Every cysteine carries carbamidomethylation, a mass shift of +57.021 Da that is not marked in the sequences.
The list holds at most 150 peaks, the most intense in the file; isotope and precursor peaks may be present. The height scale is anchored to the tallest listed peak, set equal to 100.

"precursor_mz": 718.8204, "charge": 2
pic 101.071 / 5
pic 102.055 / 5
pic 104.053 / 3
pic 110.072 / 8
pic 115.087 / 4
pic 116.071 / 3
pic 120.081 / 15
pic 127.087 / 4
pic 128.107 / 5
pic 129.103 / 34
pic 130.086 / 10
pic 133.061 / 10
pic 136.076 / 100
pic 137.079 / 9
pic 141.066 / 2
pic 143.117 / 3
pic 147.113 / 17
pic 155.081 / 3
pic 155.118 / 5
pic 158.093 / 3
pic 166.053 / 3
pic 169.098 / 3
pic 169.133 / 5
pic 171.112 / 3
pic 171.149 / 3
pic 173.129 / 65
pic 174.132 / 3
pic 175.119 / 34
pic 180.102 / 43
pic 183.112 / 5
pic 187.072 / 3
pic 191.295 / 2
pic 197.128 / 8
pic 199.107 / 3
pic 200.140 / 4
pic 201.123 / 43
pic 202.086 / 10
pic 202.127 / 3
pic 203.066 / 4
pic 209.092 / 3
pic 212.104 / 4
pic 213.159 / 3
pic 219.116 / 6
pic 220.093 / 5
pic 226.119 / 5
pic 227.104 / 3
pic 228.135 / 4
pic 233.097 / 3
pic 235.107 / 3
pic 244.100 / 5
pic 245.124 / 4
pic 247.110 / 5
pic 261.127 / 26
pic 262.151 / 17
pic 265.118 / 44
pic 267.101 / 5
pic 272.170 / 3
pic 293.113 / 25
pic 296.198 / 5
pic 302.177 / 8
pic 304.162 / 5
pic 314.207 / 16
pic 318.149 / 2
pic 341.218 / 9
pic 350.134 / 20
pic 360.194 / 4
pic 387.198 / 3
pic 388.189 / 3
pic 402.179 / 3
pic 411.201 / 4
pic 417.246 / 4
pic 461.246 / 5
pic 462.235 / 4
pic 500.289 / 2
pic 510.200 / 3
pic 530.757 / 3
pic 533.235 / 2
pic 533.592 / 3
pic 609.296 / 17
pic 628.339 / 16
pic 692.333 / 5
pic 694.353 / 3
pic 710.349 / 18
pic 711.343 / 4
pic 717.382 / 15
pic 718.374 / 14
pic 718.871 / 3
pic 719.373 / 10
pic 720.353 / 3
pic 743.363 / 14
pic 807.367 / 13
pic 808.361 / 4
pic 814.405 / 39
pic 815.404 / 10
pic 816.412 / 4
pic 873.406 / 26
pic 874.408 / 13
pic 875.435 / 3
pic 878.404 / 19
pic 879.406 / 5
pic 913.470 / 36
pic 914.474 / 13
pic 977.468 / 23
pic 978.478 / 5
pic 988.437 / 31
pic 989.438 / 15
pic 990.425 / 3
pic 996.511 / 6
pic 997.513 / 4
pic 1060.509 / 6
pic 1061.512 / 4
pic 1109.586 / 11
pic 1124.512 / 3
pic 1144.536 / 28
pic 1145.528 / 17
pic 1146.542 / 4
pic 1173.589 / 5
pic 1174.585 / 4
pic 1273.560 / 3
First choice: YEGVDYTFAESR (almost certain)
Mods: none
Precursor error: +0.5 ppm
Backbone bonds with an ion: 10 of 11
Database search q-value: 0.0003
Protein match: Alpha-soluble NSF attachment protein (SNAP, B7G602)
Protein positions: 239-250
Protein's organism: Phaeodactylum tricornutum
Neutral mass: 1435.626 Da
Order not fixed by the main ion series: A9-E10
Peak identities: 102.055 = E immonium, 120.081 = F immonium, 136.076 = Y immonium, 137.079 = Y immonium iso1, 158.093 = y1-17, 175.119 = y1, 245.124 = y2-17, 262.151 = y2, 265.118 = a2, 293.113 = b2, 350.134 = b3, 462.235 = y4, 609.296 = y5, 692.333 = y6-18, 710.349 = y6, 873.406 = y7, 874.408 = y7 iso1, 988.437 = y8, 989.438 = y8 iso1, 1144.536 = y10, 1273.560 = y11

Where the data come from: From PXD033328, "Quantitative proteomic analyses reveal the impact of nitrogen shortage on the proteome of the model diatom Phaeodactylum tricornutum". Species sampled: Phaeodactylum tricornutum. The study provides a reference proteome of the model diatom Phaeodactylum tricornutum under nitrogen shortage. Cells were grown for 7 days in triplicate flasks in nitrogen-rich (10N10P) or nitrate-free (00N10P) artificial seawater medium, and proteomes were compared by label-free quantitative proteomics. Cleaved with trypsin. Acquired on Q Exactive HF with HCD.